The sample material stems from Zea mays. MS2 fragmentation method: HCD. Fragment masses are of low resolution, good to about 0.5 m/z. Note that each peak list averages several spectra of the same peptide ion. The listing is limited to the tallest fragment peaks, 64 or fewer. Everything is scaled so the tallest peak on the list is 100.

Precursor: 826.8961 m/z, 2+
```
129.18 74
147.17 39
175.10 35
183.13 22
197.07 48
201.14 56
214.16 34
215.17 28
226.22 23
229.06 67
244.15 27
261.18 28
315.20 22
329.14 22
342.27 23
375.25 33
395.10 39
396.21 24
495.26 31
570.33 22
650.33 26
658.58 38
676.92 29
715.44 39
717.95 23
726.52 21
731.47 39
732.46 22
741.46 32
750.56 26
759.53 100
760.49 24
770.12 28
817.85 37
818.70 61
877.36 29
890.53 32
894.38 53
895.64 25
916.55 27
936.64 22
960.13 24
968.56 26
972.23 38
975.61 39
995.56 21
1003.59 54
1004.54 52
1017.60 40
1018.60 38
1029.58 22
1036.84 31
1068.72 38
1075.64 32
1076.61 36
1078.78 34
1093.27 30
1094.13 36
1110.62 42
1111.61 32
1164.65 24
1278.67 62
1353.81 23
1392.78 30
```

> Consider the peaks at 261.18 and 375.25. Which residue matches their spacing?
Between the peaks lies a gap of 114.07, matching asparagine (N), for which the residue mass is 114.04.

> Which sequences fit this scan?
#1 GRPLAYTPFC(+57.02)DNNK 99%

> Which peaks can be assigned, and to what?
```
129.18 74 y1-H2O
147.17 39 y1
175.10 35 ?
183.13 22 ?
197.07 48 ?
201.14 56 ?
214.16 34 b2
215.17 28 ?
226.22 23 ?
229.06 67 ?
244.15 27 y2-NH3
261.18 28 y2
315.20 22 ?
329.14 22 ?
342.27 23 ?
375.25 33 y3
395.10 39 ?
396.21 24 ?
495.26 31 b5
570.33 22 ?
650.33 26 y5
658.58 38 ?
676.92 29 ?
715.44 39 ?
717.95 23 ?
726.52 21 ?
731.47 39 ?
732.46 22 ?
741.46 32 b7-H2O
750.56 26 ?
759.53 100 b7
760.49 24 b7 13C
770.12 28 ?
817.85 37 precursor-H2O++
818.70 61 ?
877.36 29 y7-NH3
890.53 32 ?
894.38 53 y7
895.64 25 ?
916.55 27 ?
936.64 22 ?
960.13 24 ?
968.56 26 ?
972.23 38 ?
975.61 39 ?
995.56 21 y8
1003.59 54 b9
1004.54 52 ?
1017.60 40 ?
1018.60 38 ?
1029.58 22 ?
1036.84 31 ?
1068.72 38 ?
1075.64 32 ?
1076.61 36 ?
1078.78 34 ?
1093.27 30 ?
1094.13 36 ?
1110.62 42 ?
1111.61 32 ?
1164.65 24 ?
1278.67 62 b11
1353.81 23 ?
1392.78 30 b12
```

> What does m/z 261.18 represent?
m/z 261.18 is identified as y2, representing the last 2 residues (NK), charge 1+.